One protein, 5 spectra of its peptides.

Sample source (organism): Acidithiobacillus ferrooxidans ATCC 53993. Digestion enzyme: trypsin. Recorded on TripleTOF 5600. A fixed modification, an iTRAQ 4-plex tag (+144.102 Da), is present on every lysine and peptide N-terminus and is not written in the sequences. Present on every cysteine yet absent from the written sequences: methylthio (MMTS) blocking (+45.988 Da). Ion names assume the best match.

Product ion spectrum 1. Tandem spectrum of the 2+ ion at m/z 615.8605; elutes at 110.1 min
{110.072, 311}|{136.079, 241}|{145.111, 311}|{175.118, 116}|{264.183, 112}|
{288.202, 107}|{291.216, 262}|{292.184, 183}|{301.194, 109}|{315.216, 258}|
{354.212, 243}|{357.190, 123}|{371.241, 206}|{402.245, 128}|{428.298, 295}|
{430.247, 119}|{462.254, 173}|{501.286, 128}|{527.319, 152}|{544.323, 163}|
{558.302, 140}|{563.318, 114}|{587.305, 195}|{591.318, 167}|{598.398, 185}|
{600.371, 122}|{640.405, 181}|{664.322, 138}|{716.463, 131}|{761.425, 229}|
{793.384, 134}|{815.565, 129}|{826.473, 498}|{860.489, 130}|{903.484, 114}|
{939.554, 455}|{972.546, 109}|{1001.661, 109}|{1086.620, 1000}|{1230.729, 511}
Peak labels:
175.118 y1+
264.183 a1+
292.184 b1+
354.212 y3-NH3+
371.241 y3+
527.319 y5+
591.318 b4+
640.405 y6+
761.425 b6+
826.473 y8+
860.489 b7+
939.554 y9+
1230.729 p+
Interpretation: FLGELGVPVR
Posterior probability: 0.99
Alternatives: none found

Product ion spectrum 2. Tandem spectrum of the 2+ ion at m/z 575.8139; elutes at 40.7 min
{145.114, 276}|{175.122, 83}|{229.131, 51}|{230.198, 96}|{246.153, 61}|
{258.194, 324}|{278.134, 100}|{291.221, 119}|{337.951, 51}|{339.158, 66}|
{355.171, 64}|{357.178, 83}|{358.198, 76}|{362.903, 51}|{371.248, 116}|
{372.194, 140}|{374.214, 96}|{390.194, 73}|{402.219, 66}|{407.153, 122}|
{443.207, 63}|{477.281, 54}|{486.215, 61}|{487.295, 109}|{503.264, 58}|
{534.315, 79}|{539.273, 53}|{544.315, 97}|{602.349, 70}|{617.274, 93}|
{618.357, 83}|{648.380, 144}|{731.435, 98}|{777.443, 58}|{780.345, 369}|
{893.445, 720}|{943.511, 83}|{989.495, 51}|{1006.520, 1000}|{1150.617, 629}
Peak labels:
175.122 y1+
229.131 y2-NH3+
230.198 a1+
246.153 y2+
258.194 b1+
374.214 y3+
407.153 YNE internal
503.264 y4+
648.380 b4+
893.445 y7+
Interpretation: IIYNEQAR
Posterior probability: 0.99
Alternatives: none found

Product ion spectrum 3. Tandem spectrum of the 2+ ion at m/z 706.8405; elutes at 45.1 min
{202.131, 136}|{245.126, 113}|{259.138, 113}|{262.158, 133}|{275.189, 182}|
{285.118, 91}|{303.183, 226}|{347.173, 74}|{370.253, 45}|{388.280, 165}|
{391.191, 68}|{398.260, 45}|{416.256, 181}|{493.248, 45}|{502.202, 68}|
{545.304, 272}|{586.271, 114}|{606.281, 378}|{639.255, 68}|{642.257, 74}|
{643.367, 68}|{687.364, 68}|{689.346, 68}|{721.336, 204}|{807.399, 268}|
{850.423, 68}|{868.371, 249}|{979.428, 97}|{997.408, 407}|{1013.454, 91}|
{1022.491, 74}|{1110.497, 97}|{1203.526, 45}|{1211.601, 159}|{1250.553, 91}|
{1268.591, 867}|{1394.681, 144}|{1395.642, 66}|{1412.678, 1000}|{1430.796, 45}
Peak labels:
202.131 b1+
245.126 y2-NH3+
303.183 b2+
391.191 y3+
416.256 b3+
545.304 b4+
606.281 y5+
807.399 b6+
868.371 y7+
979.428 y8-H2O+
997.408 y8+
1022.491 b8+
1110.497 y9+
1412.678 p+
Interpretation: GTIEFDSQESR
Posterior probability: 0.99
Alternatives: none found

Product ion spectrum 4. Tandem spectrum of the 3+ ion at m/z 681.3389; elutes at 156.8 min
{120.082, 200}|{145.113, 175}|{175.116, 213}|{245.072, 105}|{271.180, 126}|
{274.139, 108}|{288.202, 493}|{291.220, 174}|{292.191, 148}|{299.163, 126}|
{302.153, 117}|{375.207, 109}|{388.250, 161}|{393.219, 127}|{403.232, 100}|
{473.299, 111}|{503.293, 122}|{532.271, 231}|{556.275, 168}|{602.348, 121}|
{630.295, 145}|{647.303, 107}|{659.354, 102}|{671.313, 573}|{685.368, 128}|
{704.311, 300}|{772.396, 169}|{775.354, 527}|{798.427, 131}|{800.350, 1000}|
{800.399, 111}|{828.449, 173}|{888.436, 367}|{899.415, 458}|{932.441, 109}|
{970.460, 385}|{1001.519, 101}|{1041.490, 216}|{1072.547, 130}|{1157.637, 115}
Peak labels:
120.082 imm. F
175.116 y1+
271.180 y2-NH3+
288.202 y2+
375.207 b2-H2O+
393.219 b2+
403.232 y3+
532.271 y4+
556.275 b3+
647.303 y5+
671.313 b4+
704.311 y6+
775.354 y7+
800.350 b5+
888.436 y8+
899.415 b6+
970.460 b7+
1001.519 y9+
1041.490 b8+
1072.547 y10+
Interpretation: FTYDEVAAILAGDEDLR
Posterior probability: 0.99
Alternatives: none found

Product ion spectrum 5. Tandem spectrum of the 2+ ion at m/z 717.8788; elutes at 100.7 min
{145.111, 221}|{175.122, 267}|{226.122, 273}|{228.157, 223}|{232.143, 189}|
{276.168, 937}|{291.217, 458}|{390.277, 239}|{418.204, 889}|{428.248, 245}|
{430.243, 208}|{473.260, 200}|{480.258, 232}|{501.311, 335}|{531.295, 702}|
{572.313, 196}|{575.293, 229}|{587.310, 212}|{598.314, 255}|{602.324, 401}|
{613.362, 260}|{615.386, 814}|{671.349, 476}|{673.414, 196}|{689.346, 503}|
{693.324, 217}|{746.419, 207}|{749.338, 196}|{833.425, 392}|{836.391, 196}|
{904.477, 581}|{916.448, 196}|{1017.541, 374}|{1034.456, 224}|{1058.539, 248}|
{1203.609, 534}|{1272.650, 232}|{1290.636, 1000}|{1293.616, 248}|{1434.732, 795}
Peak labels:
145.111 intact tag
175.122 y1+
232.143 b1+
276.168 y2+
418.204 b3+
531.295 b4+
602.324 b5+
671.349 b6-H2O+
689.346 b6+
746.419 y6+
833.425 y7+
904.477 y8+
1017.541 y9+
1203.609 y11+
Interpretation: SADLASIIEDTR
Posterior probability: 0.99
Alternatives: none found

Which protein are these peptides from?
Ribonuclease R (vacB, B7JBZ2).

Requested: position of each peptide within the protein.
FTYDEVAAILAGDEDLR (389-405), GTIEFDSQESR (433-443), IIYNEQAR (444-451), FLGELGVPVR (508-517), SADLASIIEDTR (524-535).

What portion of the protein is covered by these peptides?
The sequence coverage is 58 of 746 residues, equal to 8%.